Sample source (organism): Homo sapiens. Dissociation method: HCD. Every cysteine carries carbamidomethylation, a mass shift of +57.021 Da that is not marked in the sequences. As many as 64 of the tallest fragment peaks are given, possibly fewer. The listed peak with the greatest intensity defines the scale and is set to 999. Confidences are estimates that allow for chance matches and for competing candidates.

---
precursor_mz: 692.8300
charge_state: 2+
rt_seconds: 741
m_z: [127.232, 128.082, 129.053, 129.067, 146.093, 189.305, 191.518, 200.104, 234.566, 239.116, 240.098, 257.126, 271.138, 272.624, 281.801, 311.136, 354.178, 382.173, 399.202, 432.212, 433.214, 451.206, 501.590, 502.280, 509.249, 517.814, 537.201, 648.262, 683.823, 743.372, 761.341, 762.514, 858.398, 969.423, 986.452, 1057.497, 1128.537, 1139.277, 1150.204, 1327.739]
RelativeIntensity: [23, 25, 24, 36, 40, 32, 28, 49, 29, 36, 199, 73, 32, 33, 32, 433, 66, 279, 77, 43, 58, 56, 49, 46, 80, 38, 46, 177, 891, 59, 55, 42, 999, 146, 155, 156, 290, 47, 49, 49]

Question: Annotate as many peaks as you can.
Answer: {"y6": 648.262, "y7 +L": 761.341, "y8 +P": 858.398, "y9 +Q": 986.452, "y10 +A": 1057.497, "y11 +A": 1128.537, "b2 +QQ": 257.126, "b4 +AA": 399.202, "y9-NH3": 969.423, "b2-H2O": 239.116, "b2-NH3": 240.098, "b3-NH3": 311.136, "b4-NH3": 382.173, "b5-H2O": 509.249, "parent-H2O++": 683.823, "int. QA": 200.104}

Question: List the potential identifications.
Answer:
1. QQAAQPLGERDGD (0.99)